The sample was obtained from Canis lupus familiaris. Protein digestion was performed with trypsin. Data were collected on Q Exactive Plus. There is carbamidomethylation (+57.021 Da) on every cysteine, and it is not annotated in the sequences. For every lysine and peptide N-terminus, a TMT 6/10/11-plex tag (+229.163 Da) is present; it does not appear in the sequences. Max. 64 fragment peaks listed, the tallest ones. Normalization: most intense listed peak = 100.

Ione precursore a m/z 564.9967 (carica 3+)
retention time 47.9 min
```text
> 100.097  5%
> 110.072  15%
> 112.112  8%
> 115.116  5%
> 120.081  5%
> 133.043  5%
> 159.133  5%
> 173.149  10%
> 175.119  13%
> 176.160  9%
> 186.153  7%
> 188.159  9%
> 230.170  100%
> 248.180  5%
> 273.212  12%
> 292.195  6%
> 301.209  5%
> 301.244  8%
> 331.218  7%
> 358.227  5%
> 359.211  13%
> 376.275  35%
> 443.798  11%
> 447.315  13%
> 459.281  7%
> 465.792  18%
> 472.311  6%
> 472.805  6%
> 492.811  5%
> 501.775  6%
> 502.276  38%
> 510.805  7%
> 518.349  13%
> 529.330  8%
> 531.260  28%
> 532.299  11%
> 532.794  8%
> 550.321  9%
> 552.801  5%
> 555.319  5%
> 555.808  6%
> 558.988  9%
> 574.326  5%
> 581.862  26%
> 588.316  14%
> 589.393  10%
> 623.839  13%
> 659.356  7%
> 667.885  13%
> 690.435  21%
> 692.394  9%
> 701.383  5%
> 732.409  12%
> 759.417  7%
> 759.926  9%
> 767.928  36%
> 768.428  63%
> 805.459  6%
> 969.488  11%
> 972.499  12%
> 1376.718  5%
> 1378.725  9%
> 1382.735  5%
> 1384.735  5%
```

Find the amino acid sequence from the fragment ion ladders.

The precursor's neutral mass is 1691.968 Da, given m/z 564.9967 and charge 3+.

Reading from the C-terminal end, the y series starts at water plus a proton (19.018):
y1 376.275: +357.257 = K(+229.16)
y2 447.315: +71.040 = A
y3 518.349: +71.034 = A
y4 589.393: +71.044 = A
y5 690.435: +101.042 = T
y6 805.459: +115.024 = D
Difference between MH+ and the last y ion: 887.52 = a gap (residues unknown)

The b series goes from the N-terminus, and its starting value is a proton (1.007):
b1 359.211: +358.204 = E with the terminal +229.16
b3 531.260: +172.049 = a gap (could be D + G, in either order)

From b 531.260, y 805.459 and the neutral mass: 357.26 = K(+229.16)

These singly charged ions give only part of the sequence: E[gap 172.049]KDTAAAK.

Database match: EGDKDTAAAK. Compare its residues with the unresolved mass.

172.049 Da is GD, whose residues add up to 172.048.
The peptide's calculated mass is 1691.966 Da.

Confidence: very high, 99%
Peak annotations: y1 376.275, y2 447.315, y3 518.349, y4 589.393, y5 690.435, y6 805.459, y7 2+ 581.862, y9 2+ 667.885, b1 359.211, b3 531.260, b5 2+ 502.276, b6 2+ 552.801, b7 2+ 588.316, b8 2+ 623.839, b9 2+ 659.356, a1 331.218, p-H2O 3+ 558.988, cleaved tag 230.170